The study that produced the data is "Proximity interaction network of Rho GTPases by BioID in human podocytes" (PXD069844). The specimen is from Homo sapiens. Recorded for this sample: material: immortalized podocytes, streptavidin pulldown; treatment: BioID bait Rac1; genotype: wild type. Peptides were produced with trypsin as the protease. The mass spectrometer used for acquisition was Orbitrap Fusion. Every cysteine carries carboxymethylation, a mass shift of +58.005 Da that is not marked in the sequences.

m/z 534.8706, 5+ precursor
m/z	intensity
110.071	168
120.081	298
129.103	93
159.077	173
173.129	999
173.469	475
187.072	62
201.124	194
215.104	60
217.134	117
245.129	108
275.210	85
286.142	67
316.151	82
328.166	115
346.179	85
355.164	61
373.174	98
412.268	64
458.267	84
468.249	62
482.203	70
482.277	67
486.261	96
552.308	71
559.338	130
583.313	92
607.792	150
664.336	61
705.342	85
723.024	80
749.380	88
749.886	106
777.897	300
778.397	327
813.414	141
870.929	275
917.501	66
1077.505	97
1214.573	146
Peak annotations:
110.071  imm H
120.081  imm F
129.103  y1-H2O+
159.077  DA-CO internal
173.129  a2+
187.072  DA internal
201.124  b2+
215.104  VD internal
217.134  PF-CO internal
245.129  PF internal
275.210  y2+
286.142  LDG internal
316.151  b3+
328.166  PFT-H2O internal
346.179  PFT internal
355.164  b4-H2O+
373.174  b4+
412.268  y3+
458.267  a5+
468.249  b5-H2O+
486.261  b5+
559.338  y4+
583.313  b6+
607.792  y9++
664.336  y10++
749.380  y12++
749.886  y12++ M+1
777.897  y13++
778.397  y13++ M+1
813.414  y14++
870.929  y15++
1077.505  y8+
1214.573  y9+
Ranking:
#1 SLDGIPFTVDAGGLIHCIEDFHKK [secure]
Modifications: only the fixed ones
Formula: C120H184N30O37S
Monoisotopic mass: 2669.3159 Da
Precursor error: +0.3 ppm
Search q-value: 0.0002
Protein: Lipoma-preferred partner (LPP, Q93052)
Protein positions: 508-531
Neutral mass: 2669.317 Da